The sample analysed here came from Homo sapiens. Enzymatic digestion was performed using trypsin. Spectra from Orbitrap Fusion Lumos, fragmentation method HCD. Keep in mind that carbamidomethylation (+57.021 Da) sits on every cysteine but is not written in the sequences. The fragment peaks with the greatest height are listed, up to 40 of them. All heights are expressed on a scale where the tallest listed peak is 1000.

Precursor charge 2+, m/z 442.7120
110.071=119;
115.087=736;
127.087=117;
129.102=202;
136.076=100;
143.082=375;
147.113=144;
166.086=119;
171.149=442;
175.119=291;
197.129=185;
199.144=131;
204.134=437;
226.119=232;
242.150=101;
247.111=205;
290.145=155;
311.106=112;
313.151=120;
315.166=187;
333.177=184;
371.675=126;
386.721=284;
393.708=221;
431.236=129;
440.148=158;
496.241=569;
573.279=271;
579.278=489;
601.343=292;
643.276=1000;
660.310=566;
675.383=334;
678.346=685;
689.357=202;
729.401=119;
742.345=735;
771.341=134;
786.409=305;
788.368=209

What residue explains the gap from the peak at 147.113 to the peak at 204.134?
The two peaks differ by 57.021; this matches glycine (G), residue mass 57.021.

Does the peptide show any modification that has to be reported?
Yes; carbamylation on the N-terminus and oxidation on M3.

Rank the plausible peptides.
[+43.0058]-VVM[+15.9949]YEGK (85%)

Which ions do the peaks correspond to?
115.087 (a1); 129.102 (y1-18); 136.076 (Imm-Y); 143.082 (b1); 147.113 (y1); 204.134 (y2); 242.150 (b2); 247.111 (int. VM[+15.9949]); 311.106 (int. M[+15.9949]Y); 315.166 (y3-18); 333.177 (y3); 371.675 (y6^2+); 440.148 (int. M[+15.9949]YE); 496.241 (y4); 579.278 (y5-64); 643.276 (y5); 678.346 (y6-64); 742.345 (y6)

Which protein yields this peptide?
Thrombospondin-1 (THBS1, P07996), residues 1123 to 1129.